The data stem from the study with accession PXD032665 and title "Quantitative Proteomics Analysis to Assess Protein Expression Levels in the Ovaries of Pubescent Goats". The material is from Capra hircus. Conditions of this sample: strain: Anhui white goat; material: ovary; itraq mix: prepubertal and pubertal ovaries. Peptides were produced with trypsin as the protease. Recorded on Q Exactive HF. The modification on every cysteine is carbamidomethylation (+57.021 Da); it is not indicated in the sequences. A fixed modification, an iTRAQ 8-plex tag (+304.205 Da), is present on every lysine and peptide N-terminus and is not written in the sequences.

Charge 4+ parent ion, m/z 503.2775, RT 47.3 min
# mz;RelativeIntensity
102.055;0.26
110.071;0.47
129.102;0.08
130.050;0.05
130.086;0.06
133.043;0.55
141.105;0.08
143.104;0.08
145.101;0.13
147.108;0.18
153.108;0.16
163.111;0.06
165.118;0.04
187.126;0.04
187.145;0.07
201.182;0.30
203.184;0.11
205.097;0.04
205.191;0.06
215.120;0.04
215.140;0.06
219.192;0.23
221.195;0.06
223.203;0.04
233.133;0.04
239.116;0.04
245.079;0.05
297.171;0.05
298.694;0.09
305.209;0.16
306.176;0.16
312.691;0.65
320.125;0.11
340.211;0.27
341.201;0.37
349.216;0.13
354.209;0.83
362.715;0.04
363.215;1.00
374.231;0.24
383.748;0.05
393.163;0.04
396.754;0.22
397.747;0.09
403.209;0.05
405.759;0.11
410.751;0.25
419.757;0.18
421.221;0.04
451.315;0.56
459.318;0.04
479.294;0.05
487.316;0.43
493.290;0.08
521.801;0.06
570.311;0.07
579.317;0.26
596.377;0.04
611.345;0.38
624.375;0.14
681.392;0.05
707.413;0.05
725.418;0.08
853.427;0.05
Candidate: S[-18.0106]LHTLFGDELCK
Reliability: 0.90
Chemical formula: C76[13C]14H144N22[15N]2O25S
Mass error: -2.8 ppm
Explained intensity: 66%
Bond coverage: 11 of 11
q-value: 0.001
Order taken from the database: none
Peaks accounted for:
- immonium E, 102.055
- immonium H, 110.071
- immonium C(cam), 133.043
- int FG, 205.097
- tag ion, 305.209
- y2++, 306.176
- b3++, 312.691
- int FGD, 320.125
- b4-H2O++, 354.209
- y3++, 362.715
- b4++, 363.215
- b1, 374.231
- b5-H2O++, 410.751
- b5++, 419.757
- y1, 451.315
- a2, 459.318
- b2, 487.316
- b6++, 493.290
- b7++, 521.801
- b8-H2O++, 570.311
- b8++, 579.317
- a3, 596.377
- y2, 611.345
- b3, 624.375
- b4-H2O, 707.413
- b4, 725.418